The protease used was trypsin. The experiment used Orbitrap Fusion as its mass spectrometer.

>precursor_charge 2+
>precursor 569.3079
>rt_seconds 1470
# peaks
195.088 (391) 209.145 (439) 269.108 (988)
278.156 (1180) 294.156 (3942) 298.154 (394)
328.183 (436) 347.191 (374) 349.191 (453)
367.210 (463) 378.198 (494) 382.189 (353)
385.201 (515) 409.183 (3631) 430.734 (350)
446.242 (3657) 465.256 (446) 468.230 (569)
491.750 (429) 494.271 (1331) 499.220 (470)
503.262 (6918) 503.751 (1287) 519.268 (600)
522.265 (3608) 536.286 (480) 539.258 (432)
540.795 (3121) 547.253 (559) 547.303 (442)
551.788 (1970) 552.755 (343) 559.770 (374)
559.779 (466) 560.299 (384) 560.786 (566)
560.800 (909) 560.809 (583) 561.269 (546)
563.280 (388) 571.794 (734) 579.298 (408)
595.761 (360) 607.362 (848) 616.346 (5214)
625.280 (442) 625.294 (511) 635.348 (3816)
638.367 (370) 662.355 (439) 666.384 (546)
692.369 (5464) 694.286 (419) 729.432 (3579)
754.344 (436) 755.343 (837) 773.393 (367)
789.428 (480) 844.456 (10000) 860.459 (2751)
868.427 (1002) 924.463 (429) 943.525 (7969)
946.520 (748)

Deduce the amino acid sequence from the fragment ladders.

The uncharged mass of the precursor at m/z 569.3079 (2+) is 1136.601 Da.

y ions read from the C-terminal end; the starting point is water plus a proton (19.018):
y2 278.156: +259.138 = a mass that would fit K + M
y3 349.191: +71.035 = A
y4 446.242: +97.051 = P
y5 503.262: +57.020 = G
y6 616.346: +113.084 = L/I
y7 729.432: +113.086 = L/I
y8 844.456: +115.024 = D
y9 943.525: +99.069 = V
Step from the last y ion to MH+: 194.08 = a mass that would fit G + H

b ladder (N-terminus first), start = proton (1.007):
b2 195.088: +194.081 = a mass that would fit G + H
b3 294.156: +99.068 = V
b4 409.183: +115.027 = D
b5 522.265: +113.082 = L/I
b6 635.348: +113.083 = L/I
b7 692.369: +57.021 = G
b8 789.428: +97.059 = P
b9 860.459: +71.031 = A
MH+ - H2O - last b ion: 259.14 = a mass that would fit K + M

Combined: [194.081 Da]VDLLGPA[259.138 Da]. These steps give only the mass of each gap. I and L are not distinguished.

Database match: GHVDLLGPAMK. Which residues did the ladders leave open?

GH weighs 194.080, for the gap of 194.081.
MK weighs 259.135, for the gap of 259.138.
Total: 1136.601 Da calculated, 1136.601 Da from the precursor.

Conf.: high, 99%
Marked peaks:
b2 195.088
y2 278.156
b3 294.156
internal VDL 328.183
y3 349.191
b4 409.183
b9++ 430.734
y4 446.242
a5 494.271
y5 503.262
b5 522.265
y10++ 540.795
precursor-H2O++ 560.299
precursor-NH3++ 560.800
y6 616.346
b6 635.348
b7 692.369
y7 729.432
b8 789.428
y8 844.456
b9 860.459
y9 943.525